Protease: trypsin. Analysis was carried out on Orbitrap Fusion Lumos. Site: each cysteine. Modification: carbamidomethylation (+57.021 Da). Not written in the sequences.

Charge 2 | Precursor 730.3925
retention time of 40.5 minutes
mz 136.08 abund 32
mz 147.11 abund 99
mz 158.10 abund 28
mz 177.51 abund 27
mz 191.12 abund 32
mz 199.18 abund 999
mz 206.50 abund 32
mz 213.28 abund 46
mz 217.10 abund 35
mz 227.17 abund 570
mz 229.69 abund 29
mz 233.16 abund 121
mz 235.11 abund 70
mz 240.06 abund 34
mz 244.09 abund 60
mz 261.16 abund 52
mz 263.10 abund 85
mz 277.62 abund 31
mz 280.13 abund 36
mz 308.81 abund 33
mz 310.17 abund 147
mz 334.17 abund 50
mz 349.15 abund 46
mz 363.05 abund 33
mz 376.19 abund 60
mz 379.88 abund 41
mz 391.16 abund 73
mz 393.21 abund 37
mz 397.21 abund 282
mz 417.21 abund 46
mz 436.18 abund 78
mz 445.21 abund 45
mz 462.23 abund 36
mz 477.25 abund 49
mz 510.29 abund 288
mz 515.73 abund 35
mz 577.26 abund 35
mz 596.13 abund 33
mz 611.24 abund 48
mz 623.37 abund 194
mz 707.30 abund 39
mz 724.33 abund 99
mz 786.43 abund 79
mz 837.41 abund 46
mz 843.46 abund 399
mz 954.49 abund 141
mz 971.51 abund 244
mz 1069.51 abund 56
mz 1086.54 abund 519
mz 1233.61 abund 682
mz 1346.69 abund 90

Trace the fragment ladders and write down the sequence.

The precursor sits at m/z 730.3925 with charge 2+, so the neutral mass is 1458.770 Da.

The y series goes from the C-terminus, and its starting value is water plus a proton (19.018):
y1 147.11: +128.09 = K
y2 310.17: +163.06 = Y
y3 397.21: +87.04 = S
y4 510.29: +113.08 = L/I
y5 623.37: +113.08 = L/I
y6 786.43: +163.06 = Y
y7 843.46: +57.03 = G
y8 971.51: +128.05 = Q
y9 1086.54: +115.03 = D
y10 1233.61: +147.07 = F
y11 1346.69: +113.08 = L/I
Delta (MH+ - last y): 113.09 = L/I

b series, N-terminal residue first, counted from a proton (1.007):
b2 227.17: +226.16 = a gap consistent with L/I + L/I
b? 837.41: +610.24 = residues not identified by this step

Peptide match ILFDQGYILSYK; calc. mass 1458.776 Da. These steps cannot tell L from I.

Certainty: very high
Peak labels: 136.08 (imm Y) | 147.11 (y1) | 199.18 (a2) | 227.17 (b2) | 233.16 (int(LF-CO)) | 235.11 (int(FD-CO)) | 244.09 (int(DQ)) | 261.16 (int(LF)) | 263.10 (int(FD)) | 310.17 (y2) | 334.17 (int(GYI)) | 349.15 (int(QGY)) | 376.19 (int(LFD)) | 391.16 (int(FDQ)) | 397.21 (y3) | 462.23 (int(QGYI)) | 477.25 (y8-H2O^2) | 510.29 (y4) | 623.37 (y5) | 786.43 (y6) | 837.41 (b7) | 843.46 (y7) | 954.49 (y8-NH3) | 971.51 (y8) | 1069.51 (y9-NH3) | 1086.54 (y9) | 1233.61 (y10) | 1346.69 (y11)